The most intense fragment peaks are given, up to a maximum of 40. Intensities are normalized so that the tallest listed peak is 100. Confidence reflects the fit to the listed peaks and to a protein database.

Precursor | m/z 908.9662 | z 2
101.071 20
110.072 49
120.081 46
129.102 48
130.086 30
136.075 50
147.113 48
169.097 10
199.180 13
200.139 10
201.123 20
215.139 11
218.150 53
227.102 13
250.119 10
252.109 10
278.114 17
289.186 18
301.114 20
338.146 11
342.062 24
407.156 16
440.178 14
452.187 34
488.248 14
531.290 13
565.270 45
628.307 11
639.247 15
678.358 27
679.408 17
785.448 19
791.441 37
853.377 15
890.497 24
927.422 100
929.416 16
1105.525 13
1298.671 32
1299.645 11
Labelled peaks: 147.113 is y1; 218.150 is y2; 289.186 is y3; 440.178 is y4; 927.422 is y9; 338.146 is b3; 452.187 is b4; 565.270 is b5; 678.358 is b6; 791.441 is b7; 890.497 is b8; 129.102 is y1-H2O; 130.086 is y1-NH3; 200.139 is y2-H2O; 201.123 is y2-NH3; 252.109 is internal HN; 278.114 is internal GYG; 407.156 is internal LC(triox)AA; 488.248 is internal PGYGL; 639.247 is internal PGYGLC(triox); 110.072 is imm(H); 136.075 is imm(Y)
Assignment: EAHNIIIVPGYGLC(triox)AAK (85%); else AEHNIIIVPGYGLC(triox)AAK (5%)
The order of two neighbouring residues is in doubt.
Modified residues: trioxidation on C14
Monoisotopic mass: 1815.9189 Da
Explained intensity: 69%
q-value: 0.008
Protein match: NAD(P) transhydrogenase, mitochondrial isoform X1 (nnt, A0AC58I8H8)
Protein positions: 919-935
Protein's organism: Danio rerio
Neutral mass: 1815.918 Da
Stretches of unproven order: E1-H3, P9-L13

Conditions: This one is from Danio rerio. Experimental condition: material: larval heads. Protease for the digest: trypsin. Mass spectrometer used: Q Exactive. These are deconvoluted peaks, so an ion of higher charge, the precursor included, can appear at its 1+ m/z.